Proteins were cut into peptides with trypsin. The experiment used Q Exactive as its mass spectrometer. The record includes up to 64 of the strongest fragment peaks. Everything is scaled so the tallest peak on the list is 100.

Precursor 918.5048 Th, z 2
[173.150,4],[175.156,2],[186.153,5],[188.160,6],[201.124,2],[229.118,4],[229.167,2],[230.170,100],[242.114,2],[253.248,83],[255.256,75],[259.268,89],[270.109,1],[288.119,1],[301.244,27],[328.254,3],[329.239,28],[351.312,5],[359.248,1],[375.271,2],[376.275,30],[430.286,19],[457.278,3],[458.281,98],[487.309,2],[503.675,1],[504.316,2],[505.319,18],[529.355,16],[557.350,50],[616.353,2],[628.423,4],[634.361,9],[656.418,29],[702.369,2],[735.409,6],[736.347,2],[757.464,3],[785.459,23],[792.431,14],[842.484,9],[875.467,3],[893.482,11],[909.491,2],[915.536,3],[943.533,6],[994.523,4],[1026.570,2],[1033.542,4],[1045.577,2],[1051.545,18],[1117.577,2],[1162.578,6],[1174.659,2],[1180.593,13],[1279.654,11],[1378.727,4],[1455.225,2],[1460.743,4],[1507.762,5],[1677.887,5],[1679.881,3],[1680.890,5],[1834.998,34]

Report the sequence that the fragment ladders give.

The neutral mass calculated from the precursor m/z 918.5048 and charge 2+ is 1834.995 Da.

y ions in order from the C-terminus, measured from water plus a proton (19.018):
y1 376.275: +357.257 = K(+229.16)
y2 505.319: +129.044 = E
y3 634.361: +129.042 = E
y4 735.409: +101.048 = T
y5 792.431: +57.022 = G
y6 893.482: +101.051 = T
y7 994.523: +101.041 = T
y8 1051.545: +57.022 = G
y9 1180.593: +129.048 = E
y10 1279.654: +99.061 = V
y11 1378.727: +99.073 = V
y12 1507.762: +129.035 = E
From the final y ion to the full peptide (MH+): 328.24 = V with the terminal +229.16

b series, read from the N-terminus, beginning at a proton (1.007):
b1 329.239: +328.232 = V with the terminal +229.16
b2 458.281: +129.042 = E
b3 557.350: +99.069 = V
b4 656.418: +99.068 = V
b5 785.459: +129.041 = E
b6 842.484: +57.025 = G
b7 943.533: +101.049 = T
b ion 1460.743: +517.210 = a gap, not read here
Mass difference, last b ion to MH+ minus H2O: 357.25 = K(+229.16)

It matches [TMT6plex]-VEVVEGTTGTEEK[TMT6plex], which is 1834.993 Da by calculation.

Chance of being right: 0.99
Marked peaks:
201.124 int(EV-CO)
229.118 int(EV)
230.170 intact tag
270.109 int(EGT-H2O)
288.119 int(EGT)
301.244 a1
329.239 b1
359.248 y1-NH3
376.275 y1
430.286 a2
458.281 b2
487.309 y2-H2O
505.319 y2
529.355 a3
557.350 b3
616.353 y3-H2O
628.423 a4
634.361 y3
656.418 b4
735.409 y4
757.464 a5
785.459 b5
792.431 y5
842.484 b6
875.467 y6-H2O
893.482 y6
909.491 prec-H2O++
915.536 a7
943.533 b7
994.523 y7
1026.570 b8-H2O
1033.542 y8-H2O
1051.545 y8
1162.578 y9-H2O
1180.593 y9
1279.654 y10
1378.727 y11
1460.743 b12
1507.762 y12